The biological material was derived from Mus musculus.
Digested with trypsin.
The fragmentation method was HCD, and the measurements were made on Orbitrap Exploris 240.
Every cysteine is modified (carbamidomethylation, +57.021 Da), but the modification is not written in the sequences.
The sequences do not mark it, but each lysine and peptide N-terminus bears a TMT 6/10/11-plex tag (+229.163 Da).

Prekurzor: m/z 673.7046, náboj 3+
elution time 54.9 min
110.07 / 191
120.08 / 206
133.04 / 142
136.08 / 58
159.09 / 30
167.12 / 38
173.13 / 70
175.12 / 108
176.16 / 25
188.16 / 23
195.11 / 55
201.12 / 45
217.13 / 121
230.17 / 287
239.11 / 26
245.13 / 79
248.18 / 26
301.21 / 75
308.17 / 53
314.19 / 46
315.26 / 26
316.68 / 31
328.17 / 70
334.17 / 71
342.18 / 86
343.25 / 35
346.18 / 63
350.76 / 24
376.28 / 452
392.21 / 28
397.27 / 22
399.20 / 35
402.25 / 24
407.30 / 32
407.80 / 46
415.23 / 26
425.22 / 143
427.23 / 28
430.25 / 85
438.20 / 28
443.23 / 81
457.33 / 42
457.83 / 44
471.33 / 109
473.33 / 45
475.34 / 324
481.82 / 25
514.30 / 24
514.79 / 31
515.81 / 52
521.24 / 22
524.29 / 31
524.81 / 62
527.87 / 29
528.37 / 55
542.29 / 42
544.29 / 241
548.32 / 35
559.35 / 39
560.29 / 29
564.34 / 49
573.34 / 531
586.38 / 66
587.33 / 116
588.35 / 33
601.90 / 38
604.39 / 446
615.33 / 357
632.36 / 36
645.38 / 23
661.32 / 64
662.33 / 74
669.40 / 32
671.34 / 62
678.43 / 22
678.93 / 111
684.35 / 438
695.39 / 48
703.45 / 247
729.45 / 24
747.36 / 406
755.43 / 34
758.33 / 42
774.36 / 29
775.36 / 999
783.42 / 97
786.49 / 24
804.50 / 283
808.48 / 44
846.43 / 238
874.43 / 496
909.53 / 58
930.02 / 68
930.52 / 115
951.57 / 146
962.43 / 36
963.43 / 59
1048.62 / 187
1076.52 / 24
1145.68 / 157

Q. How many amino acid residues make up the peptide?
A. Residues: 14.

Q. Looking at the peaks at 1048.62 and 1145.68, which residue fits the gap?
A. A residue mass of 97.05, that of proline (P), matches the observed gap of 97.06.

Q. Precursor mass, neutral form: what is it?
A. The neutral mass is 2018.092 Da, from (m/z − 1.00728) × 3.

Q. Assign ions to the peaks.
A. y1 +K (376.28); y2 +V (475.34); y3 +E (604.39); y4 +V (703.45); y5 +T (804.50); y6 +F (951.57); y7 +P (1048.62); y7++ (524.81); y8 +P (1145.68); y8++ (573.34); b1 +A (301.21); b2 +E (430.25); b3 +N (544.29); b4 +A (615.33); b5 +C (775.36); b6 +V (874.43); y2-H2O (457.33); y3-H2O (586.38); y5-H2O (786.49); y7-H2O++ (515.81); y8-H2O++ (564.34); b5-NH3 (758.33); a2 (402.25); a4 (587.33); a5 (747.36); a6 (846.43); int. PP-CO (167.12); int. TV-CO (173.13); int. PP (195.11); int. TV (201.12); int. PF-CO (217.13); int. PF (245.13); int. PFT-H2O (328.17); int. PPF (342.18); int. PFT (346.18); int. PPFT (443.23); int. PPFTV (542.29); int. PPFTVE (671.34); immonium F (120.08); immonium C(cam) (133.04); tag ion (230.17)

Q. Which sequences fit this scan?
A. AENACVPPFTVEVK
Posterior probability: 99%